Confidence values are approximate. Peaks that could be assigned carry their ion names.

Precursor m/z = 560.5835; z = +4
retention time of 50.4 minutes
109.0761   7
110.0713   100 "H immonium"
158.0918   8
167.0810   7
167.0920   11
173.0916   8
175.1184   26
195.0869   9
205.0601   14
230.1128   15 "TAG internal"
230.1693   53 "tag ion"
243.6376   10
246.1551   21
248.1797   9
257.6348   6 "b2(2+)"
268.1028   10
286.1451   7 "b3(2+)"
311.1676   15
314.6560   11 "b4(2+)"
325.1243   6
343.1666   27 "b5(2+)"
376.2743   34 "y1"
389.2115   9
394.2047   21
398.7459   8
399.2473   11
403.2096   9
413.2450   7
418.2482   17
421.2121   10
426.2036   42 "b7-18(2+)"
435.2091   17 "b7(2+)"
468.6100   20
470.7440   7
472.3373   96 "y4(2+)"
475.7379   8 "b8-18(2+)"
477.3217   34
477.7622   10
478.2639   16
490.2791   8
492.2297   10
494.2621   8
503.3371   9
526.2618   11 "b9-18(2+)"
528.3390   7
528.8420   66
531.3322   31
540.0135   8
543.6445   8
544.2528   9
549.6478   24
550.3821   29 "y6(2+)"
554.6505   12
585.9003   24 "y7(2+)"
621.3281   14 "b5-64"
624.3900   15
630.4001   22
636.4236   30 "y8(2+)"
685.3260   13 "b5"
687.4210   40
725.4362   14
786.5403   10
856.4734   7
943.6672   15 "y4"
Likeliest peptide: [TMT6plex]-M[Oxidation]HGGGPSVTAGVPLK[TMT6plex]K[TMT6plex], 99%
PTMs: a TMT 6/10/11-plex tag on the N-terminus, oxidation on M1, a TMT 6/10/11-plex tag on K15 and a TMT 6/10/11-plex tag on K16 | Formula: C91[13C]12H174N23[15N]3O26S | Theoretical neutral mass: 2238.3127 Da | Mass error: -3.5 ppm | Bond coverage: 10 of 15 | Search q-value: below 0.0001 | Source protein: Monofunctional C1-tetrahydrofolate synthase, mitochondrial (Mthfd1l, Q3V3R1)

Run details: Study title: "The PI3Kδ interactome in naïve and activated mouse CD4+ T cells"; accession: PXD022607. Origin (species): Mus musculus. The proteins were cleaved with trypsin. Fragmentation was carried out by HCD, with Q Exactive Plus as the instrument.